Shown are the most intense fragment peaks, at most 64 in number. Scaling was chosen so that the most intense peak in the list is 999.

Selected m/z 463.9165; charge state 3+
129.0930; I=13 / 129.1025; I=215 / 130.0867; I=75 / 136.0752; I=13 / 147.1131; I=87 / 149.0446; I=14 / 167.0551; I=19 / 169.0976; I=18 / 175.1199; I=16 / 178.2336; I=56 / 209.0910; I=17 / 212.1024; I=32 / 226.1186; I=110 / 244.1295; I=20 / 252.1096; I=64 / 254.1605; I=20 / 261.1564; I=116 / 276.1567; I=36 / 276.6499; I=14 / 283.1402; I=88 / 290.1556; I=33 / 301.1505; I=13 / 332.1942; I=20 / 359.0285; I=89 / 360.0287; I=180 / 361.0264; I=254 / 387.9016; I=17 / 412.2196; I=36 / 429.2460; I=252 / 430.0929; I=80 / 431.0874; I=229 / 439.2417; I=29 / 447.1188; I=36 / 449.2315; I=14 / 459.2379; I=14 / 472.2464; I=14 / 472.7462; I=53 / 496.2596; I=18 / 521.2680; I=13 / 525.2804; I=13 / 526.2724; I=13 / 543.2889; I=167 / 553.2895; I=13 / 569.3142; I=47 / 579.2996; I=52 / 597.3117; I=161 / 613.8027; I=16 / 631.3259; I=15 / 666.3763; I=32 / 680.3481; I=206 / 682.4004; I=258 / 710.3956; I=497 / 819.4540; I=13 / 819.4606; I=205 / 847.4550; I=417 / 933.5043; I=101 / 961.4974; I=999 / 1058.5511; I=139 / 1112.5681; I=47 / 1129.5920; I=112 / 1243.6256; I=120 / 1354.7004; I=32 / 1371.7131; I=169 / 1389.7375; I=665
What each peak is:
y1: 147.11
y2: 261.16
y3: 332.19
y4: 429.25
y5: 543.29
y6: 680.35
b2: 254.16
b4: 439.24
b5: 496.26
b6: 597.31
b7: 710.40
b8: 847.46
b9: 961.50
b10: 1058.55
b11: 1129.59
b12: 1243.63
y1-18: 129.10
y1-17: 130.09
y2-17: 244.13
y4-17: 412.22
b6-18: 579.30
b6-18(2+): 290.16
b9-18(2+): 472.25
b10-17(2+): 521.27
b11-17: 1112.57
b12-17(2+): 613.80
a6: 569.31
a7: 682.40
a8: 819.46
a9: 933.50
parent: 1389.74
int PA: 169.10
int NP: 212.10
int HN: 252.11
int PGQ: 283.14
Matches:
* RPGQGTLHNPANK (prob. 99%)
Molecular formula: C58H96N22O18; Calculated mass: 1388.7273 Da; Matched intensity: 77%; Bonds covered: 10 of 12; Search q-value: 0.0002; Protein: Branchpoint-bridging protein (LOC113493152, A0A7E5VET6); Protein positions: 513-525

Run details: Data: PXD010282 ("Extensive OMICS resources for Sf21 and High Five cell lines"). The study covers Spodoptera frugiperda and Trichoplusia ni. Recorded for this sample: strain: High Five; material: cells; extract: tryptic peptides, high pH reversed-phase prefractionated; method: MaxQuant Andromeda peak list, HCD FTMS. The proteins underwent trypsin digestion. Where isotope peaks gave a fragment's charge, it was converted to its singly charged m/z.